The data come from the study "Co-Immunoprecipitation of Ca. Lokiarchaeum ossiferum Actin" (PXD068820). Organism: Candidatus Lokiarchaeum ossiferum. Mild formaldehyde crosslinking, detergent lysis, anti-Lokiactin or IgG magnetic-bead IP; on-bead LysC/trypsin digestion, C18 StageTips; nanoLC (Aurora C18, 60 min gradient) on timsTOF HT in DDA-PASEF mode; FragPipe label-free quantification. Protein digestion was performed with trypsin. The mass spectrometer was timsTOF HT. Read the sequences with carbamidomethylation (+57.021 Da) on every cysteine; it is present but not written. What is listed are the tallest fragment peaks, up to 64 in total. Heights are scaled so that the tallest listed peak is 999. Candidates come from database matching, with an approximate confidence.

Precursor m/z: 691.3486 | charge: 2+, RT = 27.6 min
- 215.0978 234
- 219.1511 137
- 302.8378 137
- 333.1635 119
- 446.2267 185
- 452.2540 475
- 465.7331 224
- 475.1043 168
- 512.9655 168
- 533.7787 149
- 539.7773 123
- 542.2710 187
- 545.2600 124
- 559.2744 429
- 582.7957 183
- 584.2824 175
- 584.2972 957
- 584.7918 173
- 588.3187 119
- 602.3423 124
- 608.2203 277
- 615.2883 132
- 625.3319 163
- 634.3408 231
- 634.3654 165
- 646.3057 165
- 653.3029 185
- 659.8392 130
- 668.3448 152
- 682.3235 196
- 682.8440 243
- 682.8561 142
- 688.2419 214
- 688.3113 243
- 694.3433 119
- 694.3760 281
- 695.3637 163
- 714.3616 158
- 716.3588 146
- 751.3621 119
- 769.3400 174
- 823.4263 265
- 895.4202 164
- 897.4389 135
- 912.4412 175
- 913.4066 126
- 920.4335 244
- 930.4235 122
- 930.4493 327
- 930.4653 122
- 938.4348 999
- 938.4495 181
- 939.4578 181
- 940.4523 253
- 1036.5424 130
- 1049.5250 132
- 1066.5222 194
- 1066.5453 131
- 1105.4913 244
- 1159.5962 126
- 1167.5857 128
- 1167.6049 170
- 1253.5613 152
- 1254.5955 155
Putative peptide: DVTKDEIEYAAK (confidence 99%)
Modifications: none; Calculated mass: 1380.6773 Da; Matched intensity: 37%; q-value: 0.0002; Taxon: Candidatus Lokiarchaeum
Explained peaks:
452.2540,y4
694.3760,y6
823.4263,y7
938.4495,y8
1066.5453,y9
533.7787,y9(2+)
1167.5857,y10
584.2972,y10(2+)
559.2744,b5
688.3113,b6
930.4493,b8
465.7331,b8(2+)
920.4335,y8-H2O
1049.5250,y9-NH3
912.4412,b8-H2O
913.4066,b8-NH3
682.8440,parent-NH3(2+)
939.4578,y8+i